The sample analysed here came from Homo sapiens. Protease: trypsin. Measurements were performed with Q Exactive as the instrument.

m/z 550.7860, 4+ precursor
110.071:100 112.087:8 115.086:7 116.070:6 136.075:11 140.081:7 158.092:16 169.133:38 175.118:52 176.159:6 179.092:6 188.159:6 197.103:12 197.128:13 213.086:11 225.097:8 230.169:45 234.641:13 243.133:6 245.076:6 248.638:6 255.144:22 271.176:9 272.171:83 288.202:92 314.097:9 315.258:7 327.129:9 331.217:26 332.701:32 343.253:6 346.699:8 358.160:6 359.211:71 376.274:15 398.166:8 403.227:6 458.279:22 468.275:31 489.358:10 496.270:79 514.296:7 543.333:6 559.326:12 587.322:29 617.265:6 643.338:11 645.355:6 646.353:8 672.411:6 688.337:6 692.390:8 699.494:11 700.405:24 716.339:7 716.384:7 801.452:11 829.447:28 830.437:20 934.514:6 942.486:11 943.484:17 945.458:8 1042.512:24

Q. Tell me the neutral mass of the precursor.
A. 2199.115 Da [(m/z − 1.00728) × 4].

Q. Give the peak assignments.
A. 175.12 is y1; 288.20 is y2; 403.23 is y3; 645.36 is y5; 716.38 is y6; 830.44 is y7; 945.46 is y8; 1042.51 is y9; 359.21 is b1; 496.27 is b2; 248.64 is b2^2; 692.39 is b4; 346.70 is b4^2; 934.51 is b6; 158.09 is y1-17; 271.18 is y2-17; 331.22 is a1; 468.28 is a2; 169.13 is PV-28 internal; 197.10 is SH-28 internal; 197.13 is PV internal; 213.09 is PD internal; 225.10 is SH internal; 243.13 is IE internal; 245.08 is ED internal; 327.13 is PDN internal; 358.16 is LED internal; 398.17 is PDNA internal; 110.07 is imm H; 112.09 is imm R-17; 230.17 is intact tag

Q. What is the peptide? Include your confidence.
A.
1) (tmt)-EHPVIESHPDNALEDLR (very strong, 99%)
Probable co-eluting peptide: (tmt)-IDELEPR/2 at m/z 550.81, with 272.17 is y2; 458.28 is b2; 514.30 is y4; 587.32 is b3; 643.34 is y5; 700.41 is b4; 829.45 is b5